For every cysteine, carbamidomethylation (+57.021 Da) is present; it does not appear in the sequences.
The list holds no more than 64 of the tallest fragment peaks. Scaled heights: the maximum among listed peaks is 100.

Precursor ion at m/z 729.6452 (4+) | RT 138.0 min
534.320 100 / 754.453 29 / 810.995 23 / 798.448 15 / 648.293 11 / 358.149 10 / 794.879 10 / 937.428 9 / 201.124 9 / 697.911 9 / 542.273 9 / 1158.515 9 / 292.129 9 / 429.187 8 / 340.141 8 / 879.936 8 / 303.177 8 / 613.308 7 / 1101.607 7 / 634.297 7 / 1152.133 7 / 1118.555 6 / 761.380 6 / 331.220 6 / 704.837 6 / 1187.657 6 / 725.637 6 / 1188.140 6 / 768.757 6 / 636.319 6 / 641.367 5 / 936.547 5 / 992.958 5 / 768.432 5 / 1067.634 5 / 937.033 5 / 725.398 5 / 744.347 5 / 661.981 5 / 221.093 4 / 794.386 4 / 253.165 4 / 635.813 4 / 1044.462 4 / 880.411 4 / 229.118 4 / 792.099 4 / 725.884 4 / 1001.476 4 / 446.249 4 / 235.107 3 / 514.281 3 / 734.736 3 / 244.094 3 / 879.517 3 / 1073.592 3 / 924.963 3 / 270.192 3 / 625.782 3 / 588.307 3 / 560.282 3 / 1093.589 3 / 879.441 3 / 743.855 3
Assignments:
303.177 → y3 +GAR
588.307 → y6 +GVE
798.448 → y8 +PI
1067.634 → y10 +LR
534.320 → y10(2+)
641.367 → y12(2+) +VD
697.911 → y13(2+) +L
754.453 → y14(2+) +L
810.995 → y15(2+) +L
879.517 → y16(2+) +H
936.547 → y17(2+) +N
1101.607 → y21(2+)
734.736 → y21(3+)
1152.133 → y22(2+) +T
768.432 → y22(3+)
1187.657 → y23(2+) +A
792.099 → y23(3+)
358.149 → b3 +HGY
429.187 → b4 +A
542.273 → b5 +L
613.308 → b6 +A
1044.462 → b11
1158.515 → b12 +N
648.293 → b13(2+) +H
704.837 → b14(2+) +L
761.380 → b15(2+) +L
924.963 → b18(2+) +LVD
340.141 → b3-18
514.281 → a5
725.398 → parent-17(4+)
201.124 → internal DL-28
221.093 → internal GY
229.118 → internal DL
235.107 → internal YA
270.192 → internal LR
292.129 → internal GYA
Sequence: HGYALATGGTDNHLLLVDLRPIGVEGAR, 0.99
Formula: C128H207N39O39
Calculated monoisotopic mass: 2914.5413 Da
Mass error: +3.5 ppm
Intensity explained: 73%
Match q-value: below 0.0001
Organism: Caenorhabditis elegans
Observed mass: 2914.552 Da
Order not fixed by the main ion series: H1-Y3, G8-D11, V17-D18, L19-R20, P21-I22, G23-E25, G26-R28

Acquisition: Species in the dataset: Caenorhabditis elegans and Homo sapiens. The digestion used trypsin. For these measurements the instrument was Q Exactive HF and fragmentation was done by HCD.